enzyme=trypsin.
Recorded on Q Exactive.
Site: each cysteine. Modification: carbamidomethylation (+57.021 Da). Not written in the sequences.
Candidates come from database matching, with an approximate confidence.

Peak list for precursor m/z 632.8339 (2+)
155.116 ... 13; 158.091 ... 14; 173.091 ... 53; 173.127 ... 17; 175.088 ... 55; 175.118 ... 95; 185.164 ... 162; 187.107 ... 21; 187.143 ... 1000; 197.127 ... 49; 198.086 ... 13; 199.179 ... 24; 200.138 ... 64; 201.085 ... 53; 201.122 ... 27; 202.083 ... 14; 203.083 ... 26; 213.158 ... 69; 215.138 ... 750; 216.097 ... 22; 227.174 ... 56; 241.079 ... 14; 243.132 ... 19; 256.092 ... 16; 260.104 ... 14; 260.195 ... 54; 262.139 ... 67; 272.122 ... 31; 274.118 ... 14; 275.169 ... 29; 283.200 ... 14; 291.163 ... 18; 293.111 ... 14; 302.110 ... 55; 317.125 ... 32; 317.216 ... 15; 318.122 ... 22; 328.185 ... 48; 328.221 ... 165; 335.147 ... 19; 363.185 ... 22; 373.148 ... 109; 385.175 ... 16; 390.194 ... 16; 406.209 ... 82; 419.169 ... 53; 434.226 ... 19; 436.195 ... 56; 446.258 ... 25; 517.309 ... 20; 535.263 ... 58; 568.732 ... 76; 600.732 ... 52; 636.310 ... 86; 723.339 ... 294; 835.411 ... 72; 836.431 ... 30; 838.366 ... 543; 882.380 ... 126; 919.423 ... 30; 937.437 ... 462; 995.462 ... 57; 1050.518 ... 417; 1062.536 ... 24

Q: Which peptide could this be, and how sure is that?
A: TIIVDSTVTCR
Est. probability: 99%

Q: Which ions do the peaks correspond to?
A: 158.09 (y1-17); 173.13 (internal-TV-28); 175.12 (y1); 185.16 (internal-IV-28); 187.14 (a2); 197.13 (b2-18); 199.18 (internal-II-28); 201.12 (internal-TV); 213.16 (internal-IV); 215.14 (b2); 227.17 (internal-II); 318.12 (y2-17); 328.19 (internal-IVD); 328.22 (b3); 335.15 (y2); 419.17 (y3-17); 436.20 (y3); 535.26 (y4); 636.31 (y5); 723.34 (y6); 838.37 (y7); 919.42 (y8-18); 937.44 (y8); 1050.52 (y9)